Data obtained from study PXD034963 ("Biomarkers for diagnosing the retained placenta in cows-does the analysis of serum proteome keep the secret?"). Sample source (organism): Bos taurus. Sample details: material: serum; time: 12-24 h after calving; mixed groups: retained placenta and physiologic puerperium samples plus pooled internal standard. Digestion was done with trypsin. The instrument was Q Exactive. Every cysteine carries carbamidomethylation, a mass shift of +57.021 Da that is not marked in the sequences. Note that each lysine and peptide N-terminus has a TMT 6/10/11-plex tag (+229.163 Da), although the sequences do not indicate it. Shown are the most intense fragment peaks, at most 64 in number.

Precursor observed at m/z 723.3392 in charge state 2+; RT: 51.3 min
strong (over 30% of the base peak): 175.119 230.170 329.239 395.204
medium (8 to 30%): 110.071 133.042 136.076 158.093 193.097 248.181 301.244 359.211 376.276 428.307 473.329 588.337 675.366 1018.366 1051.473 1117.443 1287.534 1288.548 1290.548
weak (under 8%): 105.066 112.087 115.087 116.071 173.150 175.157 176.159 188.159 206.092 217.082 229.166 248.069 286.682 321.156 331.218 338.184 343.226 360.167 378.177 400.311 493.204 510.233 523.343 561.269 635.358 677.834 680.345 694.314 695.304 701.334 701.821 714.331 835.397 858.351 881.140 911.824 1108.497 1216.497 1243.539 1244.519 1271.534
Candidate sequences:
1. VVCSCTDGYR, confident
Mods: only the fixed ones; Formula: C56[13C]4H97N16[15N]O20S2; Mass error: -0.2 ppm; Share of listed intensity explained: 67%; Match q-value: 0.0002; Order taken from the database: none
Ion assignments: 112.087 -> Imm-R-NH3 | 133.042 -> Imm-C(cam) | 136.076 -> Imm-Y | 158.093 -> y1-NH3+ | 175.119 -> y1+ | 217.082 -> internal TD | 230.170 -> cleaved tag | 248.069 -> internal CS | 301.244 -> a1+ | 321.156 -> y2-NH3+ | 329.239 -> b1+ | 338.184 -> y2+ | 378.177 -> y3-NH3+ | 395.204 -> y3+ | 400.311 -> a2+ | 428.307 -> b2+ | 493.204 -> y4-NH3+ | 510.233 -> y4+ | 588.337 -> b3+ | 675.366 -> b4+ | 714.331 -> precursor-H2O++ | 835.397 -> b5+ | 858.351 -> y7+ | 1018.366 -> y8+ | 1051.473 -> b7+ | 1108.497 -> b8+ | 1117.443 -> y9+